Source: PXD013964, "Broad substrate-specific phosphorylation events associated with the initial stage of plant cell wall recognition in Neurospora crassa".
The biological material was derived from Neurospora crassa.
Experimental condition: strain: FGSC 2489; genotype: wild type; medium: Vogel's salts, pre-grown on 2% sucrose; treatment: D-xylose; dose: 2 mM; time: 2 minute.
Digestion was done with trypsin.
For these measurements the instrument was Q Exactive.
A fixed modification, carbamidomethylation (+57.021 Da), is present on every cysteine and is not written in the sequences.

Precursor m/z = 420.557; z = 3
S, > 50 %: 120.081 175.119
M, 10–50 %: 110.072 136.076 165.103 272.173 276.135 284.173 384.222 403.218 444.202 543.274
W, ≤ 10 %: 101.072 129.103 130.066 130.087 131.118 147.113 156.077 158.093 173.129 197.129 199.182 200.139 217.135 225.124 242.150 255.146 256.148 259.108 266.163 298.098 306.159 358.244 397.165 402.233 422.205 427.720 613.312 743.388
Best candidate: FQLQSIVCHK, high
Chemical formula: C56H90N16O15S; Bonds covered: 6 of 9; Precursor neutral mass: 1258.649 Da; Residues whose order the peaks leave open: F1-Q2, L3-Q4, S5-I6
Explained peaks: 101.072 [immonium Q], 110.072 [immonium H], 120.081 [immonium F], 129.103 [y1-H2O], 130.087 [y1-NH3], 147.113 [y1], 242.150 [int. QL], 259.108 [b2-NH3], 266.163 [y2-H2O], 276.135 [b2], 284.173 [y2], 298.098 [int. CH], 397.165 [int. VCH], 444.202 [y3], 543.274 [y4], 743.388 [y6]